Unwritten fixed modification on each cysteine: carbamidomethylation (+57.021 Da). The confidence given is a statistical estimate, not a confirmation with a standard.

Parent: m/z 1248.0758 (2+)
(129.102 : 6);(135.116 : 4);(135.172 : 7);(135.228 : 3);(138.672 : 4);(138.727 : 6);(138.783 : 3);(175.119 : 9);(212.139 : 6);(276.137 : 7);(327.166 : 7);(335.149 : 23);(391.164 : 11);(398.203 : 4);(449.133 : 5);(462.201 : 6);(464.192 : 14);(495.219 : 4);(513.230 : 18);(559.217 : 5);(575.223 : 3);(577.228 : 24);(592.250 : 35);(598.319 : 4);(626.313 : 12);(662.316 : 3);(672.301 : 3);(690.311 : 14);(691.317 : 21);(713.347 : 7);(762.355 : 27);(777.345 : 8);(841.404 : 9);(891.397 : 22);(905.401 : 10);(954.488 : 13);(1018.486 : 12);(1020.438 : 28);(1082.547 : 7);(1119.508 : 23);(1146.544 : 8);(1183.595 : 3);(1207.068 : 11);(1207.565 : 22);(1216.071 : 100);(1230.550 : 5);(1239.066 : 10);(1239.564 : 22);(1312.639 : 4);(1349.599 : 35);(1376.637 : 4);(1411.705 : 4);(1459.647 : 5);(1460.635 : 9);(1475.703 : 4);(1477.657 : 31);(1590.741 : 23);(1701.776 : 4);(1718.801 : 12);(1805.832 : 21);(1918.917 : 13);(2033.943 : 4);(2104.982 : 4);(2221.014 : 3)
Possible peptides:
* KM(ox)DADLSQLQTEVEEAVQECR 99%
Molecular formula: C100H167N29O41S2 | Monoisotopic mass: 2494.1316 Da | Precursor error: +2.2 ppm | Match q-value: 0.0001 | Protein's organism: Homo sapiens | Precursor neutral mass: 2494.137 Da | Order taken from the database: K1-M2, T11-E12
Ion assignments: precursor-CH4SO++ 1216.071, y11 1349.599, y4 592.250, y12 1477.657, y8 1020.438, y6 762.355, b5 577.228, y9 1119.508, y13 1590.741, y2 335.149, y7 891.397, precursor-NH3++ 1239.564, y5 691.317, y15 1805.832, b5-CH4SO 513.230, y3 464.192, b6 690.311, b9-CH4SO 954.488, y16 1918.917, b6-CH4SO 626.313, y14 1718.801, b9 1018.486, b3 391.164, b8 905.401, precursor-H2O++ 1239.066, b8-CH4SO 841.404, y1 175.119, y12-NH3 1460.635, b10 1146.544, b7 777.345, b10-CH4SO 1082.547, b3-CH4SO 327.166, b2 276.137, b7-CH4SO 713.347, b2-CH4SO 212.139, b4 462.201, y12-H2O 1459.647, M(ox)DAD internal 449.133, b5-H2O 559.217, b4-CH4SO 398.203, b12 1376.637, b13 1475.703, b13-CH4SO 1411.705, y18 2104.982, b12-CH4SO 1312.639, y14-NH3 1701.776, y17 2033.943, a6 662.316, y4-NH3 575.223, b6-H2O 672.301, b11-CH4SO 1183.595

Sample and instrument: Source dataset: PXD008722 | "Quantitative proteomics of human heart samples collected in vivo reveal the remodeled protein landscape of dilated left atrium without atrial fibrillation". The sample was prepared from Homo sapiens. Sample conditions: material: right atrium biopsy; clinical group: mitral valve regurgitation; fraction: 9. Protein digestion was performed with trypsin. Acquired on Q Exactive with HCD.